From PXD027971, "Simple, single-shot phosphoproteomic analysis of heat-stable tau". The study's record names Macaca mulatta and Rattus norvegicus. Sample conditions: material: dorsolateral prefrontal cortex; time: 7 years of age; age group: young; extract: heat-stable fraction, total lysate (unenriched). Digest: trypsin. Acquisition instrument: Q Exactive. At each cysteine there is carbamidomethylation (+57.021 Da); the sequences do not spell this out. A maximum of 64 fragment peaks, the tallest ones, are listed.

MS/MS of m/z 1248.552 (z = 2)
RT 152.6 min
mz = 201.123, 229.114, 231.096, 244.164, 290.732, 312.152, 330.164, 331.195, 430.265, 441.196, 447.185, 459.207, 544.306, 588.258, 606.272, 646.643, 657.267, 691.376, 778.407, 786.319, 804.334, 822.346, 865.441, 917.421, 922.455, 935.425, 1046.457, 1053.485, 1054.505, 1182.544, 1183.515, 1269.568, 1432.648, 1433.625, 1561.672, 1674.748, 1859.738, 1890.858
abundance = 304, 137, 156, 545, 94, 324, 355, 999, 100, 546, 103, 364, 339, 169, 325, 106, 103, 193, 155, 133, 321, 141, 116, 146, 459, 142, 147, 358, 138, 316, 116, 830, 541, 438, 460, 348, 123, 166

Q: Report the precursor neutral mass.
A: With 1.00728 as the proton mass, (m/z − 1.00728) × 2 = 2495.089 Da.

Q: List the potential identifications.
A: DLTEFSELEYSEMGSSFNVSPK
Posterior probability: 90%
Other possibilities: none

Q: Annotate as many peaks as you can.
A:
201.12	a2
229.11	b2
231.10	int. TE
244.16	y2
312.15	b3-H2O
330.16	b3
331.20	y3
430.27	y4
441.20	b4-H2O
459.21	b4
544.31	y5
588.26	b5-H2O
606.27	b5
691.38	y6
778.41	y7
804.33	b7-H2O
822.35	b7
865.44	y8
917.42	b8-H2O
922.46	y9
935.43	b8
1046.46	b9-H2O
1053.49	y10
1182.54	y11
1269.57	y12
1432.65	y13
1561.67	y14
1674.75	y15
1890.86	y17

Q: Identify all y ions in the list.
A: y2, y3, y4, y5, y6, y7, y8, y9, y10, y11, y12, y13, y14, y15 and y17.

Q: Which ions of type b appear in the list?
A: b2, b3, b4, b5, b7 and b8.